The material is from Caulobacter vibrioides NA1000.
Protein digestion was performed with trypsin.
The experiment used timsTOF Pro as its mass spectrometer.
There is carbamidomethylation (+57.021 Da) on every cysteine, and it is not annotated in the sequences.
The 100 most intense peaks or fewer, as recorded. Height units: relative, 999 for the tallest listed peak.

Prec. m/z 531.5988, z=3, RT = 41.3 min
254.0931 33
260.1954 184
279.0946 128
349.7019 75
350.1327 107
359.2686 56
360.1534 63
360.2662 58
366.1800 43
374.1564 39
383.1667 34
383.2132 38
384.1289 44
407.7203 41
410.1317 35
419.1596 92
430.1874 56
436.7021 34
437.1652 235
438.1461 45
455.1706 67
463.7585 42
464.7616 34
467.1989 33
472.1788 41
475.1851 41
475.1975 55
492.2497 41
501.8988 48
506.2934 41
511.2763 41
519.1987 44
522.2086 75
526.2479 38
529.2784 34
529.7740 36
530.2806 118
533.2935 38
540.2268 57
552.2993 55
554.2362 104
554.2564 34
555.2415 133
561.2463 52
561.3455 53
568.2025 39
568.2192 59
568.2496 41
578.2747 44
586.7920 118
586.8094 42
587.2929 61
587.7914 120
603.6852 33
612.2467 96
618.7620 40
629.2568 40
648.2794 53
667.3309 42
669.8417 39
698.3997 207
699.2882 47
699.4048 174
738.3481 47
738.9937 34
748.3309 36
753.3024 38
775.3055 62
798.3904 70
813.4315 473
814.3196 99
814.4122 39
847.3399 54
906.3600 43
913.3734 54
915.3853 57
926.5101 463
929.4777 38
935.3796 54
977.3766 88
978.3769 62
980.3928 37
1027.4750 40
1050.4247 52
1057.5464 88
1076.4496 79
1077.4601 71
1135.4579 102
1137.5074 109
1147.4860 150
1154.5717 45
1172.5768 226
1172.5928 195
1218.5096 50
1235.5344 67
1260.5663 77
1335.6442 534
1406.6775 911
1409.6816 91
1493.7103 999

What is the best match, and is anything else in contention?
VSAYDMLDHMAVLK
Confidence in the match: confident
Could also be: none in contention

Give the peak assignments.
| m/z | ion |
|---|---|
| 260.1954 | y2 |
| 359.2686 | y3 |
| 561.3455 | y5 |
| 698.3997 | y6 |
| 349.7019 | y6(2+) |
| 813.4315 | y7 |
| 926.5101 | y8 |
| 463.7585 | y8(2+) |
| 1057.5464 | y9 |
| 529.2784 | y9(2+) |
| 1172.5768 | y10 |
| 586.7920 | y10(2+) |
| 1335.6442 | y11 |
| 1406.6775 | y12 |
| 1493.7103 | y13 |
| 1154.5717 | y10-H2O |
| 578.2747 | y10-NH3(2+) |
| 738.3481 | y13-H2O(2+) |
| 279.0946 | int YD |
| 350.1327 | int AYD |
| 437.1652 | int SAYD |
| 455.1706 | int DHMA |
| 475.1851 | int DMLD |
| 587.2929 | y10(2+)+i |
| 699.4048 | y6+i |

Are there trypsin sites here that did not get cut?
None.

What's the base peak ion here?
At m/z 1493.7103 the ion is y13, which denotes the last 13 residues (SAYDMLDHMAVLK), charge 1+.

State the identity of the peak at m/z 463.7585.
The identity of the m/z 463.7585 peak is y8(2+): the last 8 residues (LDHMAVLK), charge 2+.